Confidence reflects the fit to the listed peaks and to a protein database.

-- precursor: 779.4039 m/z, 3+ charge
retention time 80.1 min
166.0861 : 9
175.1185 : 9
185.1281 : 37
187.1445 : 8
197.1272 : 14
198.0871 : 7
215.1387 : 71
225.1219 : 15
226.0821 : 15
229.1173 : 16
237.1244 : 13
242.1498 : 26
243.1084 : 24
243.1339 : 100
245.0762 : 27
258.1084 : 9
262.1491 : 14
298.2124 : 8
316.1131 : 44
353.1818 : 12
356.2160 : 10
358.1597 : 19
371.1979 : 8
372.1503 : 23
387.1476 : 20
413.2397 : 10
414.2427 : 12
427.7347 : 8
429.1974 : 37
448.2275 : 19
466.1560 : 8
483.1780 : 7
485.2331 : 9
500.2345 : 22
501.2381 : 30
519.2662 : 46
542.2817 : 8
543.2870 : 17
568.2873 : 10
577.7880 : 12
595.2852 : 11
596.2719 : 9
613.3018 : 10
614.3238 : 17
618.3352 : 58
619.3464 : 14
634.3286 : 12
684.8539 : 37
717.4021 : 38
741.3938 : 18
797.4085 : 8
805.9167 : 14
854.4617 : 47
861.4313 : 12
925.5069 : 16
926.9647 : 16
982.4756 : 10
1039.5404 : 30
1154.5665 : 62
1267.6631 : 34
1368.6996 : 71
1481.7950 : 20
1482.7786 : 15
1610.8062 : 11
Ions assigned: 175.1185 [y1 +R], 262.1491 [y2 +S], 448.2275 [y3 +W], 519.2662 [y4 +A], 618.3352 [y5 +V], 717.4021 [y6 +V], 854.4617 [y7 +H], 427.7347 [y7^2], 925.5069 [y8 +A], 1039.5404 [y9 +N], 1154.5665 [y10 +D], 577.7880 [y10^2], 634.3286 [y11^2 +I], 1368.6996 [y12 +T], 684.8539 [y12^2], 1481.7950 [y13 +I], 741.3938 [y13^2], 805.9167 [y14^2 +E], 926.9647 [y16^2 +NQ], 243.1339 [b2 +IE], 356.2160 [b3 +L], 797.4085 [y14-NH3^2], 861.4313 [y15-NH3^2], 982.4756 [y17-NH3^2], 225.1219 [b2-H2O], 215.1387 [a2], 229.1173 [int ID], 242.1498 [int LQ], 243.1084 [int QN], 258.1084 [int QE], 372.1503 [int NQE], 485.2331 [int ELQN]
Best hit: IELQNQEITIDNAHVVAWSR
Match confidence: very strong
Chemical formula: C102H162N30O33
Theoretical neutral mass: 2335.1921 Da
Precursor error: -0.9 ppm
Matched intensity: 63%
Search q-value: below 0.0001
Neutral mass: 2335.190 Da

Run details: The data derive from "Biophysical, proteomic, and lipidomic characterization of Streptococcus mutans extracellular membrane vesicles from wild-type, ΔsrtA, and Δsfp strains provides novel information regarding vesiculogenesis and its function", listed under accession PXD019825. Source organism: Streptococcus mutans serotype C. Sample conditions: material: cytoplasmic membrane; medium: Terleckyj defined medium; genotype: srtA deletion. For digestion, trypsin was used. Instrument | Q Exactive HF.